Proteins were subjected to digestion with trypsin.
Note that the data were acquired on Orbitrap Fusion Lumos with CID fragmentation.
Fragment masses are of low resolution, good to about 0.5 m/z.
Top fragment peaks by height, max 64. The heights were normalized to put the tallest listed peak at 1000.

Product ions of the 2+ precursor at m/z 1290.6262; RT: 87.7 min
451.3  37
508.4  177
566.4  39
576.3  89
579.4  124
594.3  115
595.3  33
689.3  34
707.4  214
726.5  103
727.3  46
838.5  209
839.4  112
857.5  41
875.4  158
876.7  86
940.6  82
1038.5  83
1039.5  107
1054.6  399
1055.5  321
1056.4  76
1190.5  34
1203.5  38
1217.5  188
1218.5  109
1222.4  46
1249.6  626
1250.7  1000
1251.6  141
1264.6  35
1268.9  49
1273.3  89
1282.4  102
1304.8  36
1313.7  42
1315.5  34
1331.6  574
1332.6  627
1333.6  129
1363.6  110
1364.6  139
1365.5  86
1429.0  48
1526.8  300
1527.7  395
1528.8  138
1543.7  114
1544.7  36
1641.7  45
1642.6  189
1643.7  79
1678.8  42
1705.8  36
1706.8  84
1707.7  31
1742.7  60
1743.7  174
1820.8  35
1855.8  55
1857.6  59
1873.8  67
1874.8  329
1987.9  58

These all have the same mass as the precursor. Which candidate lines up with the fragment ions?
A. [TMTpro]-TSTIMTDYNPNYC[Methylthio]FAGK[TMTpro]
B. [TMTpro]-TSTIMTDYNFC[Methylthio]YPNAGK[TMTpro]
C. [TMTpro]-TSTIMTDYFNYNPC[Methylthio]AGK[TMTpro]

Result: A, [TMTpro]-TSTIMTDYNPNYC[Methylthio]FAGK[TMTpro].

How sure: confident
Assignments: y1 451.3 | y2 508.4 | a3 566.4 | b3-H2O 576.3 | y3 579.4 | b3 594.3 | b3+i 595.3 | b4-H2O 689.3 | b4 707.4 | y4 726.5 | y4+i 727.3 | b5 838.5 | b5+i 839.4 | y5-H2O 857.5 | y5 875.4 | y6 1038.5 | b7 1054.6 | b7+i 1055.5 | b8 1217.5 | b8+i 1218.5 | y8 1249.6 | b9-H2O 1313.7 | b9 1331.6 | y9 1363.6 | y10 1526.8 | y11 1641.7 | b12 1705.8 | y12 1742.7 | y13-H2O 1855.8 | y13 1873.8